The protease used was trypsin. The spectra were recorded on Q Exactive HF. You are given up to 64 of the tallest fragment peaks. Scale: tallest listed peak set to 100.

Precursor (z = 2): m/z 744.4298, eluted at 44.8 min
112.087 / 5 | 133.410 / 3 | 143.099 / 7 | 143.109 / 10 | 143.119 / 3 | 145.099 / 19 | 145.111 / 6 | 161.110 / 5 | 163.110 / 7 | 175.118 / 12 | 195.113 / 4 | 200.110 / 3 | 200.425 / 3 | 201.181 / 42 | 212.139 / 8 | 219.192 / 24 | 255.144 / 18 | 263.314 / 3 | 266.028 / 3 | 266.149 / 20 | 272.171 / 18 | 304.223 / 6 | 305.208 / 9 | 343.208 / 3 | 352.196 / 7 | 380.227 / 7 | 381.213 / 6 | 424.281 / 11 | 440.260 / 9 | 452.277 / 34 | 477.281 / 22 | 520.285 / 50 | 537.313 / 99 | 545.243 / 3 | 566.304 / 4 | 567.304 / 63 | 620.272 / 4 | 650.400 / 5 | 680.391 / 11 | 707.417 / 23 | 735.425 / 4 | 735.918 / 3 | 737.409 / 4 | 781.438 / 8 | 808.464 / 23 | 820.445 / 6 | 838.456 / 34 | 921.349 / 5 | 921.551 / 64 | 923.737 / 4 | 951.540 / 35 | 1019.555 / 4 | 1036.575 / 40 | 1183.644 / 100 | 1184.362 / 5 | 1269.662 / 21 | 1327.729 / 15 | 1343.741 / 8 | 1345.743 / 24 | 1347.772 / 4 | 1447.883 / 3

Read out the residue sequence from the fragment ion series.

In neutral form, the 2+ precursor at m/z 744.4298 has a mass of 1486.845 Da.

y ladder as read from the C-terminus, with water plus a proton (19.018) as the base:
y1 175.118: +156.100 = R
y2 272.171: +97.053 = P
y3 343.208: +71.037 = A
y4 440.260: +97.052 = P
y5 537.313: +97.053 = P
y6 650.400: +113.087 = L/I
y7 707.417: +57.017 = G
y8 808.464: +101.047 = T
y9 921.551: +113.087 = L/I
y10 1036.575: +115.024 = D
Step from the last y ion to MH+: 451.28 = F with the terminal +304.21

b ions read from the N-terminal end; the starting point is a proton (1.007):
b1 452.277: +451.270 = F with the terminal +304.21
b2 567.304: +115.027 = D
b3 680.391: +113.087 = L/I
b4 781.438: +101.047 = T
b5 838.456: +57.018 = G
b6 951.540: +113.084 = L/I

The peptide that matches is (itraq8)-FDLTGIPPAPR, with a calculated mass of 1486.845 Da. The masses do not tell L from I, so that choice is not read from the ladders.

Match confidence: 0.99
What each peak is:
mz,ion
112.087,Imm-R-NH3
175.118,y1
195.113,internal PP
255.144,y2-NH3
266.149,internal PPA
272.171,y2
343.208,y3
424.281,a1
440.260,y4
452.277,b1
520.285,y5-NH3
537.313,y5
567.304,b2
650.400,y6
680.391,b3
707.417,y7
735.425,precursor-H2O 2+
735.918,precursor-NH3 2+
781.438,b4
808.464,y8
820.445,b5-H2O
838.456,b5
921.551,y9
951.540,b6
1019.555,y10-NH3
1036.575,y10